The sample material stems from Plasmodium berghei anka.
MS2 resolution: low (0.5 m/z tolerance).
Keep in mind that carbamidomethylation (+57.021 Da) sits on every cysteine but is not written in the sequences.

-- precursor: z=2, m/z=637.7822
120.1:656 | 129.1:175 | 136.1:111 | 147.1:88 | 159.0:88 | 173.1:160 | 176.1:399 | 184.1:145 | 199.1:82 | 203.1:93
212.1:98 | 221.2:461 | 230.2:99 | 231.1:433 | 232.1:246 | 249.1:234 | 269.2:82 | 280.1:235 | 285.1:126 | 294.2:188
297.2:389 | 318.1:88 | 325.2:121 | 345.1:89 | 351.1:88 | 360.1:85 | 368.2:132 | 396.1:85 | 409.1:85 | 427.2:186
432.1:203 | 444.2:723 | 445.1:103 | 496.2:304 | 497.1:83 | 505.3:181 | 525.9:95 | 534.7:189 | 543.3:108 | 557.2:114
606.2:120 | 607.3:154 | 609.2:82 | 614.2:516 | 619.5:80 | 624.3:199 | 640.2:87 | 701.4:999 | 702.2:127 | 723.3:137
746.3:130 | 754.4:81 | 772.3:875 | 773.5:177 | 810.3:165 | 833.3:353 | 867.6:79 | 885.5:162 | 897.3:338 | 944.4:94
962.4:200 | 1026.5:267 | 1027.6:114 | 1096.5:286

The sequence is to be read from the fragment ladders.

A precursor at m/z 637.7822 with charge 2+ means a neutral mass of 1273.550 Da.

y ions in order from the C-terminus, measured from water plus a proton (19.018):
y1 147.1: +128.1 = K/Q
y2 294.2: +147.1 = tentatively F, or M(+15.99)
y3 409.1: +114.9 = D
y4 496.2: +87.1 = S
y5 624.3: +128.1 = K/Q
y6 723.3: +99.0 = V
y7 810.3: +87.0 = S
y8 897.3: +87.0 = S
y9 1026.5: +129.2 = E
Whole peptide (MH+) minus the last y ion: 248.1 = a gap (could be F + T, or M(+15.99) + T, in either order)

From these steps alone: [248.1 Da]ESSV(K/Q)SD[147.1 Da](K/Q).

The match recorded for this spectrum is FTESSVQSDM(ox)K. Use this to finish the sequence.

FT weighs 248.116, for the gap of 248.1.
M(ox) weighs 147.035, for the gap of 147.1.
The peptide's calculated mass is 1273.550 Da.

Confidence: 0.99
Explained peaks: 129.1 is y1-18 | 147.1 is y1 | 221.2 is a2 | 231.1 is b2-18 | 249.1 is b2 | 294.2 is y2 | 409.1 is y3 | 496.2 is y4 | 497.1 is y4 isotope | 606.2 is y5-18 | 607.3 is y5-17 | 624.3 is y5 | 723.3 is y6 | 810.3 is y7 | 897.3 is y8 | 1026.5 is y9 | 1027.6 is y9 isotope